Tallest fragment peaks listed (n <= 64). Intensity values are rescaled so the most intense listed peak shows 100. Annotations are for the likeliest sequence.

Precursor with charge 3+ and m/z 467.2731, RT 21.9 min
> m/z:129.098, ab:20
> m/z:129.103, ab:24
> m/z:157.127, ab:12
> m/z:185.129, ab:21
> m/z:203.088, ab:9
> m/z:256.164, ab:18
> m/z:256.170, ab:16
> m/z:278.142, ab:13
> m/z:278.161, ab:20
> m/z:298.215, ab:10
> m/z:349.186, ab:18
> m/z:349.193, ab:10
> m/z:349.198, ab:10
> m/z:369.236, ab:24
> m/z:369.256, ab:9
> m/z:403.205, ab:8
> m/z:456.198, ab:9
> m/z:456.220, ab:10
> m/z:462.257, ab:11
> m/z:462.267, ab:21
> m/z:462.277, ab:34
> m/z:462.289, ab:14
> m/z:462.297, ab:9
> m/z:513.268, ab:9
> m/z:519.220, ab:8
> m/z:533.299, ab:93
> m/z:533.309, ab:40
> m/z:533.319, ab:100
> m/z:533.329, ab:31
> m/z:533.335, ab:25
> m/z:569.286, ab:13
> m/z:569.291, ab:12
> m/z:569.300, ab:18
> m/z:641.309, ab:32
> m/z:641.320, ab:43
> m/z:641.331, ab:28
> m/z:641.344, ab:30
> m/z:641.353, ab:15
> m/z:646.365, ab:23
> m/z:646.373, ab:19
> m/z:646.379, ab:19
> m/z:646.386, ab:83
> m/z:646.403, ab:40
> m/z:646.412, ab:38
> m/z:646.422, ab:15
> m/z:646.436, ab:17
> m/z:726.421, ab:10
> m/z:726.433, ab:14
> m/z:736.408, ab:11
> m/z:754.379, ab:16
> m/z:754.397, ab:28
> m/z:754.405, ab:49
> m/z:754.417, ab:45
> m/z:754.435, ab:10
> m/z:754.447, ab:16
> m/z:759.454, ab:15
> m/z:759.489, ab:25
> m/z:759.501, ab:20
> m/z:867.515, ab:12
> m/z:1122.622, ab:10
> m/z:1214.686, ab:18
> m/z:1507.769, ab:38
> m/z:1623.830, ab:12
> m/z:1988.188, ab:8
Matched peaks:
278.16	y2 +MK
349.19	y3 +A
462.28	y4 +L
533.31	y5 +A
646.40	y6 +I
759.49	y7 +L
1214.69	y12
513.27	b5
641.32	b7 +GA
754.41	b8 +L
867.52	b9 +I
1122.62	b12 +ALA
129.10	y1-H2O
736.41	b8-H2O
726.42	a8
256.16	internal-ALA
298.22	internal-ALI
369.26	internal-ALIA
569.30	internal-PTEGAL
What it could be:
1. GKPTEGALIALAMK, 0.99
Elemental formula: C62H110N16O18S
Mass error: +5.0 ppm
Taxon: Homo sapiens
Observed mass: 1398.797 Da

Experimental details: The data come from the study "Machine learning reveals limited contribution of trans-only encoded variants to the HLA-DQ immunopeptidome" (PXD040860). The sample analysed here came from Homo sapiens. HLA-DQ affinity purification with SPVL3 antibody from cell pellets, acid elution, offline C18 RP-HPLC fractionation at pH 2 (2-min fractions), with iRT peptides added; nanoLC C18 gradient, TripleTOF 5600, positive mode IDA with CID. Sample conditions: run type: fraction series; strain: IHW09075; material: HLA-homozygous B lymphoblastoid cells; medium: RPMI with 15% fetal bovine serum and sodium pyruvate; extract: HLA-DQ-bound peptides (SPVL3 antibody affinity eluate); fraction: RP-HPLC fraction 23. Was there a digestion step? No, the peptides were measured without protease treatment. Data were collected on TripleTOF 5600.